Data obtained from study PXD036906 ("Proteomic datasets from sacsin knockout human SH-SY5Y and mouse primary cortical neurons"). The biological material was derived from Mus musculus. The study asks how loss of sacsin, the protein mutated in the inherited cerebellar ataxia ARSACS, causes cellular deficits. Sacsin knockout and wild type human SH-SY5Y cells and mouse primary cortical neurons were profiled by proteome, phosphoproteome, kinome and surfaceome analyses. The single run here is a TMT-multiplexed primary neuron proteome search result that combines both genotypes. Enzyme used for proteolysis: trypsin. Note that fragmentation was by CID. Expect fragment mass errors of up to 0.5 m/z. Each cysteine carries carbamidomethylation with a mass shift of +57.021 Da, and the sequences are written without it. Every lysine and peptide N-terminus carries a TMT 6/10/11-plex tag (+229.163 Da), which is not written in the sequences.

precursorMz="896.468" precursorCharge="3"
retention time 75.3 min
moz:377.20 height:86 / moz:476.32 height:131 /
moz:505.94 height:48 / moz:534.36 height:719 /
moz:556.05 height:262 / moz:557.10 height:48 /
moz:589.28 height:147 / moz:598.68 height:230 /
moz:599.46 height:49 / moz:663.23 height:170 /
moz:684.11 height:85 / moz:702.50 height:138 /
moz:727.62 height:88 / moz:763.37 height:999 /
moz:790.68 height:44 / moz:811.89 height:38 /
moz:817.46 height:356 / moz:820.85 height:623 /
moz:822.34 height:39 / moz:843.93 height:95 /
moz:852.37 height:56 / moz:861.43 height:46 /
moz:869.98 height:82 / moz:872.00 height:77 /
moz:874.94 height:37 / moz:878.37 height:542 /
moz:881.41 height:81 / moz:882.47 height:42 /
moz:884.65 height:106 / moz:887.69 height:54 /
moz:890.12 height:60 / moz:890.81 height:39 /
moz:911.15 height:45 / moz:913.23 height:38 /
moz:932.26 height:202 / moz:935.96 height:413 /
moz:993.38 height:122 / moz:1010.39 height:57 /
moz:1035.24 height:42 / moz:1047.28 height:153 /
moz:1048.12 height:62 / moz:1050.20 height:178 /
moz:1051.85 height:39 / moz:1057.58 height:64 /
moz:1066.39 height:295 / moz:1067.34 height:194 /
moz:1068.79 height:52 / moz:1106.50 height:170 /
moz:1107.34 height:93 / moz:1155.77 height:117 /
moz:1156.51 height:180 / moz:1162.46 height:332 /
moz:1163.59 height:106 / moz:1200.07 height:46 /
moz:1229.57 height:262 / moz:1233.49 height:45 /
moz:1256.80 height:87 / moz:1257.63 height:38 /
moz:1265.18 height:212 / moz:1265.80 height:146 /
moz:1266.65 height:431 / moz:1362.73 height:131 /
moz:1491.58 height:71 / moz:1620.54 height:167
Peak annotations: 556.05 [y6], 1010.39 [y8 +PK], 505.94 [y8(2+)], 534.36 [y9(2+) +G], 598.68 [y10(2+) +E], 663.23 [y11(2+) +E], 727.62 [y12(2+) +E], 763.37 [y13(2+) +A], 820.85 [y14(2+) +D], 878.37 [y15(2+) +D], 935.96 [y16(2+) +D], 1050.20 [y18(2+) +LD], 1156.51 [y20(2+) +VL], 377.20 [b1 +F], 476.32 [b2 +V], 589.28 [b3 +L], 702.50 [b4 +L], 817.46 [b5 +D], 932.26 [b6 +D], 1047.28 [b7 +D], 1162.46 [b8 +D], 1233.49 [b9 +A], 1362.73 [b10 +E], 1491.58 [b11 +E], 1620.54 [b12 +E], 887.69 [b14(2+) +GP], 1066.39 [b15(2+) +K], 1200.07 [b18(2+) +PGL], 1256.80 [b20(2+) +GG], 811.89 [y14-H2O(2+)], 1057.58 [b15-H2O(2+)], 993.38 [y17(2+) or y8-NH3], 557.10 [y6 M+1], 1048.12 [b7 M+1], 1163.59 [b8 M+1]
Match: FVLLDDDDAEEEGPKPGLGGR, 99%
Mods: only the fixed ones
Monoisotopic mass: 2686.3856 Da
Bonds covered: 17 of 20
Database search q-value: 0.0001
Protein: Ribosome quality control complex subunit TCF25 (Tcf25, Q8R3L2)
Location: 26-46
Taxon: Mus musculus
Measured neutral mass: 2686.382 Da
Stretches of unproven order: P16-L18